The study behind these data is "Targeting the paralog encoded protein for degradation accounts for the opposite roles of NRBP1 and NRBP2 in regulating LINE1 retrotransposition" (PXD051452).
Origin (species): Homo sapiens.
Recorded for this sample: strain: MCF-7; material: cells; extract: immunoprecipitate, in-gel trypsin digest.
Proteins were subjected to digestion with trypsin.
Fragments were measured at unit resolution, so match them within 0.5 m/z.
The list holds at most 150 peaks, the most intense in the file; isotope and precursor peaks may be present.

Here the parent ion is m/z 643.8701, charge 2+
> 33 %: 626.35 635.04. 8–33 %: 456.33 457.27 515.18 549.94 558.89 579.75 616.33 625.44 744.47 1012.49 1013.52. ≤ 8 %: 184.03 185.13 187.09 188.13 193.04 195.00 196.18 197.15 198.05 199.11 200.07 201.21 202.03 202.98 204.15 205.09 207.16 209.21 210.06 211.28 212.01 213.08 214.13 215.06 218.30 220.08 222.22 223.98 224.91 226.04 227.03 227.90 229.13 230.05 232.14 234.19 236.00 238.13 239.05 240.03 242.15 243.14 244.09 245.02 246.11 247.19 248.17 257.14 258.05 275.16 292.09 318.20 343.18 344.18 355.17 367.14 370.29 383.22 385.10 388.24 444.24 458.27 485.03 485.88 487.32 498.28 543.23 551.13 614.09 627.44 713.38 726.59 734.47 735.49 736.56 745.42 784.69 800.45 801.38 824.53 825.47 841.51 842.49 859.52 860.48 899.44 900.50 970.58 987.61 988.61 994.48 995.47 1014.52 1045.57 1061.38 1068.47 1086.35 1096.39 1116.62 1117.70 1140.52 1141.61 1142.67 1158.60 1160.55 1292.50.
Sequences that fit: {"GLEQDKEVLKK": "confident"}
Calculated monoisotopic mass: 1285.7242 Da; Precursor error: +1.2 ppm; Measured neutral mass: 1285.726 Da; Stretches of unproven order: G1-L2
Fragment assignments:
275.16,y2
388.24,y3
487.32,y4
616.33,y5
744.47,y6
859.52,y7
987.61,y8
1116.62,y9
558.89,y9^2
543.23,b5
800.45,b7
899.44,b8
1012.49,b9
1140.52,b10
370.29,y3-H2O
549.94,y9-H2O^2
994.48,b9-H2O
515.18,a5
635.04,precursor-H2O^2
745.42,y6+i
801.38,b7+i
988.61,y8+i
1013.52,b9+i
1117.70,y9+i
1141.61,b10+i